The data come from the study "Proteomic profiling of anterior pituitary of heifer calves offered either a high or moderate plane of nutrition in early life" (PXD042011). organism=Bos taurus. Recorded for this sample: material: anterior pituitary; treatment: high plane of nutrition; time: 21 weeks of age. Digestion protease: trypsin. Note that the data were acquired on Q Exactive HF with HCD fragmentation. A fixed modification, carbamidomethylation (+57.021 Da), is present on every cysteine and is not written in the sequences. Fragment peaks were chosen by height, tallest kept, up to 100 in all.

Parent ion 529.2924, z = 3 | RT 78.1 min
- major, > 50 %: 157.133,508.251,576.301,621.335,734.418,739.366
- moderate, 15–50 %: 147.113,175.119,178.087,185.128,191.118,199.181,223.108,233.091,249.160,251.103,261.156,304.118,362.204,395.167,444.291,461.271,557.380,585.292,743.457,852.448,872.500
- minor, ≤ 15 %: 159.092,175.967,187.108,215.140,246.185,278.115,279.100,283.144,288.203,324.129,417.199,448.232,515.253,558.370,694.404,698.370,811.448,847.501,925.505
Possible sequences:
- DAHALLLLYDVTNK, probability 0.99
Molecular formula: C72H116N18O22 | Calculated mass: 1584.8512 Da | Mass error: +2.7 ppm | Matched intensity: 58% | Bond coverage: 11 of 13 | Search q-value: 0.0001 | Protein: Ras-related protein Rab-26 (RAB26, Q29RR0) | Location: 136-149 | Protein's organism: Bos taurus
What each peak is: 147.113 y1, 157.133 int. AL-CO, 185.128 int. AL, 251.103 int. YD-CO, 261.156 y2, 279.100 int. YD, 324.129 b3, 362.204 y3, 395.167 b4, 461.271 y4, 508.251 b5, 576.301 y5, 621.335 b6, 734.418 b7, 739.366 y6, 847.501 b8, 852.448 y7